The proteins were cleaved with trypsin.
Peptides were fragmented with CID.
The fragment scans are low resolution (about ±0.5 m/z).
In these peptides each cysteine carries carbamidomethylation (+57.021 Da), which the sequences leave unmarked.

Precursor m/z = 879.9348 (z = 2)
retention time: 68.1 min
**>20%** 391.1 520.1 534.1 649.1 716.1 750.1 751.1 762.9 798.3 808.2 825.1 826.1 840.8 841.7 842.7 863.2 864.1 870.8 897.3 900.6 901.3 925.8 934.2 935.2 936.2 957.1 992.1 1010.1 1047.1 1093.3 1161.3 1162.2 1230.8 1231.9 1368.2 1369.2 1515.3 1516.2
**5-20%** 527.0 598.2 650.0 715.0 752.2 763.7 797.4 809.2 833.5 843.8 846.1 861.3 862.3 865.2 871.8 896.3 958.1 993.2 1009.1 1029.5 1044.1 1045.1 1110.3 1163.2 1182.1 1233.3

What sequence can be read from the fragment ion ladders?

The neutral mass of the precursor (m/z 879.9348, 2+) is 1757.855 Da.

y ladder, read from the C-terminal end, beginning with water plus a proton (19.018):
y ion 391.1: +372.1 = tentatively W + W
y ion 520.1: +129.0 = E
y ion 649.1: +129.0 = E
y ion 750.1: +101.0 = T
y ion 863.2: +113.1 = L/I
y ion 934.2: +71.0 = A
y ion 1047.1: +112.9 = L/I
y ion 1161.3: +114.2 = N
Intact peptide (MH+) less the final y ion: 597.6 = a gap of unknown composition

b series, N-terminal end first, starting from the mass of a proton (1.007):
b ion 527.0: +526.0 = a gap of unknown composition
b ion 598.2: +71.2 = A
b ion 825.1: +226.9 = a gap that fits A + R, or K/Q + V, or L/I + N (order open)
b ion 896.3: +71.2 = A
b ion 1009.1: +112.8 = L/I
b ion 1110.3: +101.2 = T
b ion 1368.2: +257.9 = tentatively E + E
b ion 1515.3: +147.1 = F
Beyond the last b ion, up to the whole peptide (MH+, less water): 225.6 = a gap that fits K/Q + P (order open)

Putting the steps together: [526.0]ANLALTEEF[225.6]. This is not a full sequence. L stands for leucine or isoleucine, which have the same mass.

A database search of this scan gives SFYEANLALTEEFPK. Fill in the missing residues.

- SFYE: calculated 526.206, observed 526.0
- PK: calculated 225.148, observed 225.6
Its calculated mass is 1757.851 Da, and the precursor gives 1757.855.

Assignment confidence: confident, 99%
Explained peaks: 391.1 [y3]; 520.1 [y4]; 527.0 [b4]; 598.2 [b5]; 649.1 [y5]; 650.0 [y5 iso1]; 750.1 [y6]; 751.1 [y6 iso1]; 762.9 [y13++]; 825.1 [b7]; 826.1 [b7 iso1]; 846.1 [y7-NH3]; 863.2 [y7]; 864.1 [y7 iso1]; 870.8 [precursor-H2O++]; 896.3 [b8]; 934.2 [y8]; 935.2 [y8 iso1]; 992.1 [b9-NH3]; 993.2 [b9-NH3 iso1]; 1009.1 [b9]; 1047.1 [y9]; 1093.3 [b10-NH3]; 1110.3 [b10]; 1161.3 [y10]; 1368.2 [b12]; 1515.3 [b13]; 1516.2 [b13 iso1]